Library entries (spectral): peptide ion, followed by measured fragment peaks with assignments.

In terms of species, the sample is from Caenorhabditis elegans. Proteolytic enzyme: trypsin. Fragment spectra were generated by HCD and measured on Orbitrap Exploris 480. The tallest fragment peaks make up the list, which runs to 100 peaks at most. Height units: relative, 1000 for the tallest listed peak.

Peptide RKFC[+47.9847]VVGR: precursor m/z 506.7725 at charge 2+
120.080 70 "imm. F"
129.102 788
130.086 328
134.060 19
136.075 38
143.117 26
147.112 591
156.076 30
157.133 49
167.117 18
172.115 26
175.118 154 "y1"
181.096 33
183.148 35
187.144 33
197.127 23
201.085 26
213.087 23
213.123 28
214.085 60
215.113 31 "y2-NH3"
215.137 22
217.136 118
232.139 591 "y2"
241.081 29
242.185 39
251.112 27
258.107 21
260.195 357
260.228 30
268.138 29
285.203 84 "b2"
298.660 23
303.653 25
312.657 46
331.208 291 "y3"
359.661 28
381.219 27
404.275 22 "a3"
404.741 54
414.261 40 "b3-H2O"
416.263 32
420.675 38
421.722 31
430.274 99 "y4"
432.270 94 "b3"
442.684 77
462.226 23
465.782 51
466.286 54
474.746 20
475.316 72
475.720 26
476.216 31
484.729 47
486.243 18
487.294 57
489.243 33
496.249 364
497.742 60
498.705 33
499.281 24
500.267 38
501.286 51
513.276 39
517.296 75
567.250 23
581.275 23 "y5"
599.302 35
600.365 153
606.293 19
607.300 28
624.307 274
632.322 38
642.329 40
654.336 68 "a5"
670.351 20
670.845 31
671.425 86
672.414 23
682.328 103 "b5"
688.364 24
699.428 42
709.348 21
718.377 57
725.355 223
728.347 29 "y6"
735.364 36
736.320 34
745.406 76
753.348 1000
755.365 50
769.303 116
770.324 28
781.397 38 "b6"
808.480 26
838.436 197
866.434 356
883.460 36
884.444 58
Match probability: 0.90

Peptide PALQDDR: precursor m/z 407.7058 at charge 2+
120.080 130
129.102 302
130.086 99
136.075 66
141.101 657 "a2"
143.081 19
143.117 13
147.112 199
157.096 15
157.133 443 "internal AL-CO"
158.092 38 "y1-NH3"
159.092 14
159.112 14
169.096 697 "b2"
173.091 13
173.127 24
175.118 339 "y1"
176.106 20
185.127 357 "internal AL"
197.128 23
199.179 129
201.085 37
215.137 21
221.128 26
225.121 16
227.174 35
234.143 25
242.149 34 "internal LQ"
242.185 87
243.132 43
244.092 32 "internal QD"
244.165 27
257.196 17
260.198 14
272.133 26 "y2-H2O"
273.113 17
275.206 136
282.180 66 "b3"
290.144 437 "y2"
306.708 42
313.187 20 "internal ALQ"
314.169 174
315.641 20
323.657 13 "y5++"
341.217 35
345.654 40
347.230 17
351.229 68
355.154 31
356.217 18
357.176 39 "internal LQD"
376.160 34
377.162 39
385.168 72
388.148 19 "y3-NH3"
388.289 88
391.197 14
393.196 16
394.702 21
398.179 16
398.672 15
399.187 25 "precursor-NH3++"
399.254 23
400.232 29
405.170 100 "y3"
416.246 35
427.254 75
436.266 16
468.236 15
474.249 18
479.190 14
483.243 69
484.316 15
498.199 22
501.375 116
503.258 17
513.315 27
515.217 39 "y4-H2O"
516.205 57 "y4-NH3"
518.760 27
525.264 43 "b5"
533.228 358 "y4"
555.347 18
587.306 18
588.352 41
590.306 60
611.278 16
612.406 55
629.296 17
630.415 418
640.295 16 "b6"
644.346 35
646.312 774 "y5"
683.452 26
700.331 46
701.455 731
703.397 48
717.348 1000 "y6"
733.302 14
793.385 23
Match probability: 0.99

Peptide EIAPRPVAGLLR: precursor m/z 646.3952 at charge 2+
158.092 35 "y1-NH3"
175.118 751 "y1"
215.137 293 "a2"
225.122 59 "b2-H2O"
237.133 116
243.132 216 "b2"
271.175 139 "y2-NH3"
273.482 43
296.156 52 "b3-H2O"
314.170 41 "b3"
363.233 55 "y7++"
458.304 45 "y4"
481.299 371 "y9-NH3++"
489.812 212 "y9++"
516.817 158 "y10-NH3++"
525.329 160 "y10++"
529.342 54 "y5"
567.321 96 "b5"
581.872 1000 "y11++"
625.379 125
637.386 745 "precursor-H2O++"
638.379 201
675.732 40
725.463 430 "y7"
763.440 45 "b7"
891.493 119 "b9"
961.586 420 "y9-NH3"
976.604 61
986.578 56 "b10-H2O"
1004.577 240 "b10"
1032.624 203 "y10-NH3"
1089.678 227
1117.664 442 "b11"
1135.683 62
Match probability: 0.99

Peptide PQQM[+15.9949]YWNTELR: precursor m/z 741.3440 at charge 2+
134.536 140
175.117 224 "y1"
198.123 386 "a2"
226.117 1000 "b2"
288.200 333 "y2"
317.411 155
354.175 401 "b3"
387.132 153
518.287 212 "y4"
591.828 332
619.781 229 "y9-H2O++"
632.332 619 "y5"
651.810 167
683.809 390 "y10-H2O++"
691.827 270
700.835 175
701.335 210
709.345 488 "precursor-CH4SO++"
723.828 223
724.327 237
732.840 194
818.415 540 "y6"
981.481 621 "y7"
982.465 366
1064.506 410 "y8-CH4SO"
1065.531 198
1128.504 335 "y8"
1192.576 769
1256.563 627 "y9"
1430.671 154
Match probability: 0.99